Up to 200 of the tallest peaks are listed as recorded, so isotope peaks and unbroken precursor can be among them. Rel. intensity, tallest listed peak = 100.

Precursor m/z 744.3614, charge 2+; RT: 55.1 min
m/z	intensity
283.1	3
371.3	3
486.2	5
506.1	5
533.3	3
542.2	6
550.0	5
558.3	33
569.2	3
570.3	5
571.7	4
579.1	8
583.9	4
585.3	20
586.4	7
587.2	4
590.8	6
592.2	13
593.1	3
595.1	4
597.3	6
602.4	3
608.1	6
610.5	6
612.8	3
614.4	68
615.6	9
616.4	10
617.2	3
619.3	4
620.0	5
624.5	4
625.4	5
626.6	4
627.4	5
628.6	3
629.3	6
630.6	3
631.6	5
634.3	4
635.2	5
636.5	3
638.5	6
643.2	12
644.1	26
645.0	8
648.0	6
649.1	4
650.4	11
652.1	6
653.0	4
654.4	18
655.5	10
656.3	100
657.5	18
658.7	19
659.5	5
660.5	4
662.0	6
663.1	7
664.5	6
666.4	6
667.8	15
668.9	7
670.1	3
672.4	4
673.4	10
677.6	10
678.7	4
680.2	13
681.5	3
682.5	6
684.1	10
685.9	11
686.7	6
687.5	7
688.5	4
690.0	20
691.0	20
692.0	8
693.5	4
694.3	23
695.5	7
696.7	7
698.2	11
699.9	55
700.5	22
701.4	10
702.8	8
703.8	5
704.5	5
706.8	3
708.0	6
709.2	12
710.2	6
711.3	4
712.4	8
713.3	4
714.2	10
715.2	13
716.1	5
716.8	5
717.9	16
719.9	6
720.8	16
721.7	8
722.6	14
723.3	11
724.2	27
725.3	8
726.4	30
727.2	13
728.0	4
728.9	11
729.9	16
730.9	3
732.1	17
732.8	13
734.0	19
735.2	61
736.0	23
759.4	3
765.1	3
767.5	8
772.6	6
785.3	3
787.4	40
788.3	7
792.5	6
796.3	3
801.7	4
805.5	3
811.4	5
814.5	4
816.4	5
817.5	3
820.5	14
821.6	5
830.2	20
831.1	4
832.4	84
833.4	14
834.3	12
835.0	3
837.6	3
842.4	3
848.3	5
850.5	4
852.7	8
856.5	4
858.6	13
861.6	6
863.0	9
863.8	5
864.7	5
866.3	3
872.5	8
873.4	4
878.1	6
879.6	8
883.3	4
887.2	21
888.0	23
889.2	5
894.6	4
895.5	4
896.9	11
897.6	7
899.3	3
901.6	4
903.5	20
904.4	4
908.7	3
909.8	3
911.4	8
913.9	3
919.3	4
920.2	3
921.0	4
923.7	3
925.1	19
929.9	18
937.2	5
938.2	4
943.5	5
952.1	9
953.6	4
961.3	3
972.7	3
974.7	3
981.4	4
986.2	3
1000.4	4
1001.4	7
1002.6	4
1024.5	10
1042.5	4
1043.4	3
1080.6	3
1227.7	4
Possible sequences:
#1 VDRDVAPGTLC[+57.0215]DVA (confidence 99%)
PTMs: carbamidomethylation on C11; Chemical formula: C61H102N18O23S; Calculated mass: 1486.7086 Da; Explained intensity: 18%; Bonds covered: 7 of 13; From protein: Complement factor D (CFD, P00746); Protein positions: 138-151; Neutral mass: 1486.708 Da; Peptide ends: one end was not made by the enzyme; Stretches of unproven order: V1-R3, P7-T9, C11-V13
Identified fragments: [(371.3, "b3"), (486.2, "b4"), (585.3, "b5"), (586.4, "b5+i"), (656.3, "b6"), (657.5, "b6+i"), (699.9, "b13(2+)"), (832.4, "y8"), (833.4, "y8+i"), (903.5, "y9"), (904.4, "y9+i"), (911.4, "b9"), (1024.5, "b10")]

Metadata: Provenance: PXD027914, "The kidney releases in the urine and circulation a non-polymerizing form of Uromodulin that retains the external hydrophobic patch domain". The sample is from Homo sapiens. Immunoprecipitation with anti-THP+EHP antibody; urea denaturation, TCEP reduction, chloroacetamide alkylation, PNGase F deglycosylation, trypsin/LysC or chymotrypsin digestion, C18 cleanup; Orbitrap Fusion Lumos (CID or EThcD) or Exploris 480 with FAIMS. Recorded for this sample: method: Orbitrap Fusion Lumos, trypsin digest, CID. Proteins were digested with trypsin. Note that fragmentation was by CID. Fragment m/z values are accurate only to about 0.5.